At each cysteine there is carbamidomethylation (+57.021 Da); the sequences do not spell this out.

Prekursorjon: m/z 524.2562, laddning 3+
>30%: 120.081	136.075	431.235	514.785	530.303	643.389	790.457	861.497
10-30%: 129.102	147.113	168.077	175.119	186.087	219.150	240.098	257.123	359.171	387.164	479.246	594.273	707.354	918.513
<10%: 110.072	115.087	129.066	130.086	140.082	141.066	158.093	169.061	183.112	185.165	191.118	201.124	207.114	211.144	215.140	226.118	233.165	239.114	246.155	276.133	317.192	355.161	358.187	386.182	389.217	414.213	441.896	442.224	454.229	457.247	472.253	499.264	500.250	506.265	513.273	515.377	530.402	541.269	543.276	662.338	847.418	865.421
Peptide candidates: {"QTEIAYGTLDSGSTK": "90%"}
Molecular formula: C66H107N17O27; Calculated monoisotopic mass: 1569.7522 Da; Share of listed intensity explained: 15%; Bonds covered: 6 of 14; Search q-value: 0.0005; Measured neutral mass: 1569.747 Da
Marked peaks: 129.102 -> y1-H2O, 130.086 -> y1-NH3, 136.075 -> imm. Y, 147.113 -> y1, 454.229 -> b4-H2O, 479.246 -> y5, 541.269 -> y11-H2O++, 543.276 -> b5, 594.273 -> y6, 707.354 -> y7, 847.418 -> y9-H2O, 865.421 -> y9
Probable co-eluting peptide: QGAFLVNAAR [z=2] - 175.119 -> y1, 186.087 -> b2, 246.155 -> y2, 257.123 -> b3, 317.192 -> y3, 431.235 -> y4, 530.303 -> y5, 643.389 -> y6, 790.457 -> y7, 861.497 -> y8, 918.513 -> y9

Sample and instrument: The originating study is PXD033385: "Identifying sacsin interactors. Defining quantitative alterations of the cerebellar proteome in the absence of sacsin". Organisms in this study: Homo sapiens and Mus musculus. Proteins were proteolysed with trypsin. Fragmentation type: HCD.